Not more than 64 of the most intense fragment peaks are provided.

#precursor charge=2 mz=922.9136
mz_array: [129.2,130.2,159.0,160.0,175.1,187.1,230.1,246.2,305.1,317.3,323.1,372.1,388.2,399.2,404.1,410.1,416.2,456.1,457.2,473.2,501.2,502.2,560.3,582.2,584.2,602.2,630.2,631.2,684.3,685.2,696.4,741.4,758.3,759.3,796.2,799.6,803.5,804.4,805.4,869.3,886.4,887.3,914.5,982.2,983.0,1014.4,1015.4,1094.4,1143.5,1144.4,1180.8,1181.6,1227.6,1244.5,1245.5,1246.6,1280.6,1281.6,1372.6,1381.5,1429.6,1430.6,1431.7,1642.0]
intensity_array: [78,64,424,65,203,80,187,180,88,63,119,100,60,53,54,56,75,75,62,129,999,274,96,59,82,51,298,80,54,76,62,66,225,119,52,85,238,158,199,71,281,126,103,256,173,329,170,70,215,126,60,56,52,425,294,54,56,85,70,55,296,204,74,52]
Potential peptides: {"NN[Deamidated]WGQTEQQQEPSAAR": "more likely than not, 80%", "N[Deamidated]NWGQTEQQQEPSAAR": "less likely, 20%"}
Ions assigned, taking the likeliest candidate: {"175.1": "y1", "246.2": "y2", "317.3": "y3", "404.1": "y4", "501.2": "y5", "630.2": "y6", "758.3": "y7", "886.4": "y8", "1014.4": "y9", "1143.5": "y10", "1244.5": "y11", "1372.6": "y12", "1429.6": "y13", "230.1": "b2", "416.2": "b3", "473.2": "b4", "741.4": "y7-NH3", "869.3": "y8-NH3", "1227.6": "y11-NH3", "399.2": "b3-NH3", "456.1": "b4-NH3", "584.2": "b5-NH3", "684.3": "b6-H2O", "685.2": "b6-NH3", "388.2": "a3", "159.0": "immonium W", "502.2": "y5 M+1", "631.2": "y6 M+1", "759.3": "y7 M+1", "887.3": "y8 M+1", "1015.4": "y9 M+1", "1144.4": "y10 M+1", "1245.5": "y11 M+1", "1430.6": "y13 M+1"}

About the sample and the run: Proteins were proteolysed with trypsin. Instrument = Orbitrap Fusion; fragmentation = HCD. The fragment scans are low resolution (about ±0.5 m/z).